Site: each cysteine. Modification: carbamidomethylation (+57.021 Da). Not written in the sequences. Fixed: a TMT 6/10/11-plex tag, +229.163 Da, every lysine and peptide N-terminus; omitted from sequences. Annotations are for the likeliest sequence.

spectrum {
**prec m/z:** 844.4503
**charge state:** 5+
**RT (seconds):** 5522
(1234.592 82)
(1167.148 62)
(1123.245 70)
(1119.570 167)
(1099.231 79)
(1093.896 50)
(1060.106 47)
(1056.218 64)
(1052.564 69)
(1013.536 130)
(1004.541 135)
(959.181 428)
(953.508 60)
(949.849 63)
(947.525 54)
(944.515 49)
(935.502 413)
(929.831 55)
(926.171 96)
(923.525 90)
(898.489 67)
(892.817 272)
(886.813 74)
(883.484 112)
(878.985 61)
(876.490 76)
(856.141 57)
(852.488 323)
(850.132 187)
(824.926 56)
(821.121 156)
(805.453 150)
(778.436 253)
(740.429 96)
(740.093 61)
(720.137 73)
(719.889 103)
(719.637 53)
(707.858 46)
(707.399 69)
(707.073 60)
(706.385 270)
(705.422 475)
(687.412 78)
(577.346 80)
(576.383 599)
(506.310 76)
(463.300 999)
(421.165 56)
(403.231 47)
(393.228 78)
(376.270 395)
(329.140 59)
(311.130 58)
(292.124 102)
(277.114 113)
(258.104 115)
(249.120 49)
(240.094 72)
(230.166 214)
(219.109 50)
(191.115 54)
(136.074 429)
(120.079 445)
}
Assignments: 376.270: y1, 463.300: y2, 576.383: y3, 705.422: y4, 852.488: y5, 923.525: y6, 1052.564: y7, 707.858: y10^2, 393.228: b1, 506.310: b2, 577.346: b3, 706.385: b4, 805.453: b5, 876.490: b6, 947.525: b7, 1004.541: b8, 1119.570: b9, 1234.592: b10, 1060.106: b14^2, 707.073: b14^3, 740.093: b15^3, 1167.148: b16^2, 778.436: b16^3, 821.121: b17^3, 850.132: b18^3, 892.817: b19^3, 935.502: b20^3, 959.181: b21^3, 1013.536: b22^3, 1056.218: b23^3, 1099.231: b24^3, 687.412: y4-18, 191.115: int(AF-28), 219.109: int(AF), 240.094: int(QE-18), 249.120: int(FE-28), 258.104: int(QE), 277.114: int(FE), 292.124: int(YQ), 311.130: int(QEA-18), 329.140: int(QEA), 421.165: int(YQE), 120.079: F immonium, 136.074: Y immonium, 230.166: whole tag, 740.429: b15^3 iso1
Best hit: YLAEVAAGDDKKGIVDQSQQAYQEAFEISK [0.99]
Modifications: only the fixed ones | Formula: C177[13C]16H305N41[15N]4O59 | Monoisotopic mass: 4217.2667 Da | Mass error: -12.2 ppm | Intensity explained: 87% | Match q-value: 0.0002 | Protein's organism: Mus musculus | Measured neutral mass: 4217.215 Da

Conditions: The sample derives from Mus musculus. The sample: run type: fraction series; material: striatum; mixed conditions: vehicle + L-dopa and sitagliptin + L-dopa; fraction: fraction 03. Peptides were produced with trypsin as the protease. MS/MS on Orbitrap Exploris 240, fragmentation by HCD.